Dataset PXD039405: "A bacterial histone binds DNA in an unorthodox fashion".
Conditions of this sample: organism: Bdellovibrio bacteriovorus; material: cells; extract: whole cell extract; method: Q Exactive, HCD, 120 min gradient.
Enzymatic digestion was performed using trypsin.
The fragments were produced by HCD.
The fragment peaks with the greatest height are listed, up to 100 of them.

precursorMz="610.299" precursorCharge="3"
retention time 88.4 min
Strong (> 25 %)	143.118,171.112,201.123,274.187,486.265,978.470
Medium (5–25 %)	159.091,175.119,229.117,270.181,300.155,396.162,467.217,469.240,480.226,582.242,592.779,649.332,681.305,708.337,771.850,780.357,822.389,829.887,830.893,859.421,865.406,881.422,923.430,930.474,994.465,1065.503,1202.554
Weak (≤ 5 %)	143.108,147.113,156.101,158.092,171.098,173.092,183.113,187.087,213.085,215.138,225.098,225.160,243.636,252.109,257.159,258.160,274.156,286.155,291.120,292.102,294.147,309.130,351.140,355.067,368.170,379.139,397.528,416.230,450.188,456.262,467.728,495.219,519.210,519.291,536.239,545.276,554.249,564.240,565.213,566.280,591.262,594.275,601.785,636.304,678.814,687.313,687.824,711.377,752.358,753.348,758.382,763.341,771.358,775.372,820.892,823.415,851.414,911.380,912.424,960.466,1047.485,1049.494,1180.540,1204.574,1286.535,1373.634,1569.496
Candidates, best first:
  VAVWGNHSPTMYPDVR - 99%
PTMs: none
Theoretical neutral mass: 1827.8726 Da
Bond coverage: 12 of 15
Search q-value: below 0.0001
Protein match: Malate dehydrogenase (mdh, P61973)
Position in protein: 186-201
Protein's organism: Bdellovibrio bacteriovorus
Order not fixed by the main ion series: G5-N6, T10-M11, P13-D14
Annotation: {"143.118": "a2", "158.092": "y1-NH3", "159.091": "imm W", "171.112": "b2", "175.119": "y1", "213.085": "internal PD", "225.098": "internal HS", "243.636": "y4^2+", "252.109": "internal NH", "257.159": "y2-NH3", "258.160": "internal VW-CO", "270.181": "b3", "274.187": "y2", "286.155": "internal VW", "309.130": "internal GNH", "396.162": "internal GNHS", "456.262": "b4", "469.240": "y4-NH3", "486.265": "y4", "592.779": "y10-H2O^2+", "601.785": "y10^2+", "649.332": "y5", "687.313": "y12^2+", "763.341": "y6-NH3", "771.358": "y13-H2O^2+", "771.850": "y13-NH3^2+", "820.892": "y14-H2O^2+", "823.415": "a8", "829.887": "y14^2+", "851.414": "b8", "865.406": "y15^2+", "881.422": "y7", "960.466": "y8-H2O", "978.470": "y8", "1047.485": "y9-H2O", "1065.503": "y9", "1180.540": "b11", "1202.554": "y10", "1373.634": "y12"}